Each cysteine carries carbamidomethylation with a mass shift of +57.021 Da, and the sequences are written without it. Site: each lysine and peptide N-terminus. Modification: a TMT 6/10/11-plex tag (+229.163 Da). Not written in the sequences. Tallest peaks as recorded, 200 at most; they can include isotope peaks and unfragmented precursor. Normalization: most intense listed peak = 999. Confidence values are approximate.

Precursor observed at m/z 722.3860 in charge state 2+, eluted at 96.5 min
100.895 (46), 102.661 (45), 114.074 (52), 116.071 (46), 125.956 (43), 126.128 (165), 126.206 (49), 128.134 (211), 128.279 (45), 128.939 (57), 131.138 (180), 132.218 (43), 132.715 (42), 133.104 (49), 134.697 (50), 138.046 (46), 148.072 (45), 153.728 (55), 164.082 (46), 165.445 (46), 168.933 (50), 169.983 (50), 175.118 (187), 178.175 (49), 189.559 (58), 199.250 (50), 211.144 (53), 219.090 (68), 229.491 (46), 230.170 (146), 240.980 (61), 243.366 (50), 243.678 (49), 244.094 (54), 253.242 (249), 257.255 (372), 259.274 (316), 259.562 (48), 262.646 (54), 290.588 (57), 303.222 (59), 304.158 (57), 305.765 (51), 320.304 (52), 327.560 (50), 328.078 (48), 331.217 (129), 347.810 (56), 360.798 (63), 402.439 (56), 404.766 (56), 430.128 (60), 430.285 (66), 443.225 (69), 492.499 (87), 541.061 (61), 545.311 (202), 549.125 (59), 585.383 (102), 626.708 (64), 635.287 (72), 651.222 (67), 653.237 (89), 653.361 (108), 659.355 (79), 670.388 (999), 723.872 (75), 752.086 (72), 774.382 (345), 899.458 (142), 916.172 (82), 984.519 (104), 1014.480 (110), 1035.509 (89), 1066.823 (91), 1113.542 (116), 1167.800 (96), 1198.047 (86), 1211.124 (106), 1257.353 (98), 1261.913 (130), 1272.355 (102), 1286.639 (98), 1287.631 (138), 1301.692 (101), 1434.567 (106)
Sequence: TVN(+0.98)NDPIIGDR (prob. 99%)
Modified residues: deamidation on N3
Precursor error: +0.4 ppm
Matched intensity: 40%
Cleavages seen: 7 of 10
Observed mass: 1442.757 Da
Matched peaks: 126.128 tag reporter, 128.134 tag reporter, 131.138 tag reporter, 175.118 y1, 230.170 whole tag, 303.222 a1, 331.217 b1, 430.285 b2, 443.225 y4-NH3, 545.311 b3, 653.361 y6-NH3, 659.355 b4, 670.388 y6, 774.382 b5, 899.458 y8, 984.519 b7, 1014.480 y9, 1113.542 y10

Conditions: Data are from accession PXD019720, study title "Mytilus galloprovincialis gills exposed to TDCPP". Material from Mytilus galloprovincialis was analysed. Sample conditions: run type: fraction series; material: gills; mixed conditions: control, solvent control (acetone) and TDCPP 10 µg/L at 7 and 28 days; extract: high pH reversed-phase peptide fraction; fraction: fraction 1. Digestion enzyme: trypsin. MS instrument: LTQ Orbitrap Elite.